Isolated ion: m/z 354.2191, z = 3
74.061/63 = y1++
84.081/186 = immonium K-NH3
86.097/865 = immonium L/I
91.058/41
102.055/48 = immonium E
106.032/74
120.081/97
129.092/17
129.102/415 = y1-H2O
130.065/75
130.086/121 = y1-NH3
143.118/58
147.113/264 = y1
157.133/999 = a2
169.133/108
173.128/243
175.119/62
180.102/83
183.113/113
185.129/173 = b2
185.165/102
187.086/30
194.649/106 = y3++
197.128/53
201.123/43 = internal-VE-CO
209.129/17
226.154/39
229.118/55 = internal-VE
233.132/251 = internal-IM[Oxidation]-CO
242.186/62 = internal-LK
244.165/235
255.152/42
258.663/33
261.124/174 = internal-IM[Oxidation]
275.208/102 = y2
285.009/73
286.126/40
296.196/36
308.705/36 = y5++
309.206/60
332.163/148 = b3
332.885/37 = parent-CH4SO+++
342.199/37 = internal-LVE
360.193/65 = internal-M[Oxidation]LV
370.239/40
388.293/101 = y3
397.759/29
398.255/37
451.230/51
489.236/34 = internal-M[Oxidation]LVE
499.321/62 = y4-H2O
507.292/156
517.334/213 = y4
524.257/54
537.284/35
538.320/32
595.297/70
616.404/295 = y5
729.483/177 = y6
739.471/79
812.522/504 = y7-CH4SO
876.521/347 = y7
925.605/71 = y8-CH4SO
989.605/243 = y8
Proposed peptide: AIM[Oxidation]LVELKK (confidence 0.99)
Molecular formula: C48H89N11O13S
Calculated mass: 1059.6362 Da
Precursor error: -0.7 ppm
Bonds covered: 8 of 8
Neutral mass: 1059.635 Da
Residues whose order the peaks leave open: none

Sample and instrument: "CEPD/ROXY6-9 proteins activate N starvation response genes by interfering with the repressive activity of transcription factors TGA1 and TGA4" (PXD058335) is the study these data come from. The sample under study is from Arabidopsis thaliana. The sample: strain: Col-0; material: root; treatment: biotin 150 µM, 1 h; extract: streptavidin pull-down of biotinylated proteins. Proteins were cut into peptides with trypsin. Instrument used: Q Exactive HF. The peak lists were processed by MaxQuant, which moves fragments of known charge to their 1+ m/z.